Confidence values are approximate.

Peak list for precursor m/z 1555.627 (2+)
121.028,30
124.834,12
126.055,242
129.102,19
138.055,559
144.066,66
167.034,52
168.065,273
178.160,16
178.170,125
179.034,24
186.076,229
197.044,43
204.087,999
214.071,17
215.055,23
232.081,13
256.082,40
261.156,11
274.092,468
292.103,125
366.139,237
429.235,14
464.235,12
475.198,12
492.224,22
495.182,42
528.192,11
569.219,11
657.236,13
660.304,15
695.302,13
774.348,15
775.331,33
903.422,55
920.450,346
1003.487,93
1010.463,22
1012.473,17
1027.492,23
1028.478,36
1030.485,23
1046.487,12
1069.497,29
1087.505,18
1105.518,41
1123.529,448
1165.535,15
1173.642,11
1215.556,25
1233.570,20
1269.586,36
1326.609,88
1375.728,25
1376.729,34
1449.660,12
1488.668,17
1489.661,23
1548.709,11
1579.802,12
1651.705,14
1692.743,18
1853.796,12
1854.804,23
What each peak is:
| m/z | ion |
|---|---|
| 129.102 | y1-H2O |
| 138.055 | HexNAc fragment |
| 144.066 | HexNAc fragment |
| 168.065 | HexNAc-2H2O |
| 186.076 | HexNAc-H2O |
| 204.087 | HexNAc |
| 261.156 | y2 |
| 274.092 | NeuAc-H2O |
| 292.103 | NeuAc |
| 366.139 | HexHexNAc |
| 429.235 | b4 |
| 475.198 | y4-NH3 |
| 492.224 | y4 |
| 528.192 | Hex2HexNAc |
| 657.236 | HexHexNAcNeuAc |
| 660.304 | b6 |
| 774.348 | b7 |
| 920.450 | Y0 |
| 1123.529 | Y1 |
| 1269.586 | Y1+Fuc |
| 1326.609 | Y2 |
| 1488.668 | Y3 |
| 1489.661 | Y3 M+1 |
Putative peptide: LSVEC(+57.02)AN(+2188.78)K as its M+1 isotope
How sure: 90%
Intensity explained: 75%; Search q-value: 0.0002; Protein match: Synaptophysin (Syp, Q62277); Order not fixed by the main ion series: L1-E4, C5-A6

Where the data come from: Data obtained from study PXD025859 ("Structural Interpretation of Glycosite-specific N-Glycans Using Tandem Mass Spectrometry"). Sample conditions: organism: Mus musculus; material: brain; treatment: untreated; extract: C18 desalting, MAX then HILIC glycopeptide enrichment. Proteins were digested with trypsin. Note that the data were acquired on Orbitrap Fusion Lumos with HCD fragmentation.